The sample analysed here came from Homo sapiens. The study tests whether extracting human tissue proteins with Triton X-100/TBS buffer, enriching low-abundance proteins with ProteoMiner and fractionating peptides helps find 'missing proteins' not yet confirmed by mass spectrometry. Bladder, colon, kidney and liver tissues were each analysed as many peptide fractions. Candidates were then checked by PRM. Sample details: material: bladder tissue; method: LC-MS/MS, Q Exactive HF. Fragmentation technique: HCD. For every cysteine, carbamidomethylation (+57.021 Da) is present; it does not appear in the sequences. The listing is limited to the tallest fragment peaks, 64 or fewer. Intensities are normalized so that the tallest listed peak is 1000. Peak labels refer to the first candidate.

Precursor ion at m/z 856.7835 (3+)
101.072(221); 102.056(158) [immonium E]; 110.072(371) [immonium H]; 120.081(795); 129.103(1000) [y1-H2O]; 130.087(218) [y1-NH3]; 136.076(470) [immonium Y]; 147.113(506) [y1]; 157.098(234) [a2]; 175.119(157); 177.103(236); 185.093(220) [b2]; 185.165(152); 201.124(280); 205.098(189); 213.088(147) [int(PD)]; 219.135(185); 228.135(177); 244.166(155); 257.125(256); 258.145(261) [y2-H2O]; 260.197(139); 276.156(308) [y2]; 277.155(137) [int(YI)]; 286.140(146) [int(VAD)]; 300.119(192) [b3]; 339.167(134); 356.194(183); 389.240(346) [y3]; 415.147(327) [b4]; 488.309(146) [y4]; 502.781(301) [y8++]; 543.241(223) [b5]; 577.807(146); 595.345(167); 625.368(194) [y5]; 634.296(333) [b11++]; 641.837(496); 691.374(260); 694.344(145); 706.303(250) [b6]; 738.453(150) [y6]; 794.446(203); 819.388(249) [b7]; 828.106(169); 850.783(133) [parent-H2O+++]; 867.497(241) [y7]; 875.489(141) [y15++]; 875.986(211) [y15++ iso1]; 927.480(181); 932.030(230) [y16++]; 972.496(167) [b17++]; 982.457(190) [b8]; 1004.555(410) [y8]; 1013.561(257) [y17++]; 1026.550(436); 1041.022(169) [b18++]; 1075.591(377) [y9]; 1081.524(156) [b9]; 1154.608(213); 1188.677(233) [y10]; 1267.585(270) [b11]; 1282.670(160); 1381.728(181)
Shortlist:
- SPDDKYIYVADILAHEIHVLEK (0.99)
Chemical formula: C118H182N28O36
Calculated monoisotopic mass: 2567.3272 Da
Mass error: +0.6 ppm
Explained intensity: 63%
Taxon: Homo sapiens
Measured neutral mass: 2567.329 Da